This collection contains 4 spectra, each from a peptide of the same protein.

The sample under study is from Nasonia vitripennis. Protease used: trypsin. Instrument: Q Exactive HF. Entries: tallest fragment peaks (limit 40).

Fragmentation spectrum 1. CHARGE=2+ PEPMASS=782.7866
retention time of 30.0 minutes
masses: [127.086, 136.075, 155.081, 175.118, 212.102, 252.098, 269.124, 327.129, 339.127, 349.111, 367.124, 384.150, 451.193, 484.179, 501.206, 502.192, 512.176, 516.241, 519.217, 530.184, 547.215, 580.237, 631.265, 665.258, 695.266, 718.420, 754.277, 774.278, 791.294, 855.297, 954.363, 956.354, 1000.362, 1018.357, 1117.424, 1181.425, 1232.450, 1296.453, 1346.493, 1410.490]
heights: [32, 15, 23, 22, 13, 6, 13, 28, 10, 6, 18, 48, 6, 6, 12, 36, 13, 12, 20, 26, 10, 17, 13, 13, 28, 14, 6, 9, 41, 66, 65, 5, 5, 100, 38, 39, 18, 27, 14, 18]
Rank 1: GPNDYYC(cam)DEM(ox)ER
Reliability: very high, 99%
Alternative assignments: -
Peak identities: a2 = 127.086; imm Y = 136.075; b2 = 155.081; y1 = 175.118; int PN = 212.102; b3-NH3 = 252.098; b3 = 269.124; int PND = 327.129; b4-NH3 = 367.124; b4 = 384.150; y3 = 451.193; y4-CH4SO = 516.241; a5 = 519.217; b5-NH3 = 530.184; b5 = 547.215; y4 = 580.237; y5-CH4SO = 631.265; y5 = 695.266; y11²⁺ = 754.277; precursor-NH3²⁺ = 774.278; y6-CH4SO = 791.294; y6 = 855.297; y7-CH4SO = 954.363; y7-H2O = 1000.362; y7 = 1018.357; y8-CH4SO = 1117.424; y8 = 1181.425; y9-CH4SO = 1232.450; y9 = 1296.453; y10-CH4SO = 1346.493; y10 = 1410.490

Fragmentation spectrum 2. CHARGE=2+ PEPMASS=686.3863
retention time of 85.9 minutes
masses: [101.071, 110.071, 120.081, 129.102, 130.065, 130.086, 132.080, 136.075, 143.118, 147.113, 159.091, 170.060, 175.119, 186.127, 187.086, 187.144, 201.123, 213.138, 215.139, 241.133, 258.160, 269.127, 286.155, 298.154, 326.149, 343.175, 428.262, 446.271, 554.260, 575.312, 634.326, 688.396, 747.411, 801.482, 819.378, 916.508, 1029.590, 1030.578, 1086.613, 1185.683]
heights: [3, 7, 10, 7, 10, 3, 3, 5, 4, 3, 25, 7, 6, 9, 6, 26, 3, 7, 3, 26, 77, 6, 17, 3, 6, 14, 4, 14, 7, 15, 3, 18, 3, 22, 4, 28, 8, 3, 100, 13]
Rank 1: WVGLDLLEGTIR
Reliability: very high, 99%
Alternative assignments: -
Peak identities: imm W = 159.091; y1 = 175.119; int TI-CO = 187.144; int TI = 215.139; a2 = 258.160; b2 = 286.155; b3 = 343.175; y4-H2O = 428.262; y4 = 446.271; y5 = 575.312; y6 = 688.396; y7 = 801.482; y8 = 916.508; y9 = 1029.590; y10 = 1086.613; y11 = 1185.683

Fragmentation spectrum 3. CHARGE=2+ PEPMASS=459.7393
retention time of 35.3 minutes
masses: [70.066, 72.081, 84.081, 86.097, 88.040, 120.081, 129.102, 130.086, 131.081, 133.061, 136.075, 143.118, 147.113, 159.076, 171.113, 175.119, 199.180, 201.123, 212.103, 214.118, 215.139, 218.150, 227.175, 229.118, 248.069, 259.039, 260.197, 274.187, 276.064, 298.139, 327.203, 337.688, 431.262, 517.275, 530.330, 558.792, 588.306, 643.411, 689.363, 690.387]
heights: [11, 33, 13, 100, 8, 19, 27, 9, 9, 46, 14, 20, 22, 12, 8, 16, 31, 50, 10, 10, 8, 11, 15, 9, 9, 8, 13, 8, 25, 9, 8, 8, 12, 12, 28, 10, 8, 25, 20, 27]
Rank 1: DC(cam)LVNVAK
Reliability: very high, 99%
Alternative assignments: -
Peak identities: imm V = 72.081; imm K-NH3 = 84.081; imm L/I = 86.097; a1 = 88.040; y1-H2O = 129.102; y1-NH3 = 130.086; int VA-CO = 143.118; y1 = 147.113; int VA = 171.113; y2-NH3 = 201.123; int VN = 214.118; y2 = 218.150; a2 = 248.069; b2 = 276.064; int LVN = 327.203; y4 = 431.262; y5 = 530.330; y6 = 643.411

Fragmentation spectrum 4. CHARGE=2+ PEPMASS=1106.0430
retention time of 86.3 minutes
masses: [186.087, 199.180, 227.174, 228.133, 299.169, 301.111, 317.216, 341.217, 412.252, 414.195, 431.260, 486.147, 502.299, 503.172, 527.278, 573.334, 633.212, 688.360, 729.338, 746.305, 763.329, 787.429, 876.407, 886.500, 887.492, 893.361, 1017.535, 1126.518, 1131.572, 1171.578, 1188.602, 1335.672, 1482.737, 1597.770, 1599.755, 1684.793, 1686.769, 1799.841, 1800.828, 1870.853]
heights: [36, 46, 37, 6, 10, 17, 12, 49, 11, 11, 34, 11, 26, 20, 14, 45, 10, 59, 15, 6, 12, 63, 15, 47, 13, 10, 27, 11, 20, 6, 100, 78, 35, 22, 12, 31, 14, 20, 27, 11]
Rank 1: IINADSDFFGNMVVDAANAVK
Reliability: very high, 99%
Alternative assignments: -
Peak identities: int NA = 186.087; a2 = 199.180; b2 = 227.174; int IN = 228.133; int INA = 299.169; int NAD = 301.111; y3 = 317.216; b3 = 341.217; b4 = 412.252; int INAD = 414.195; y4 = 431.260; y5 = 502.299; b5 = 527.278; y6 = 573.334; y7 = 688.360; b7 = 729.338; y8 = 787.429; b8 = 876.407; y9 = 886.500; y10 = 1017.535; y11 = 1131.572; y12-NH3 = 1171.578; y12 = 1188.602; y13 = 1335.672; y14 = 1482.737; y15 = 1597.770; y16 = 1684.793; y18 = 1870.853

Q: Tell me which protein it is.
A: T-complex protein 1 subunit alpha (100115577, A0A7M7G490).

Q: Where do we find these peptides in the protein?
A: DCLVNVAK (149-156), IINADSDFFGNMVVDAANAVK (163-183), GPNDYYCDEMER (382-393), WVGLDLLEGTIR (488-499).

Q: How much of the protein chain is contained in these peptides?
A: 53 of its 557 residues (10%).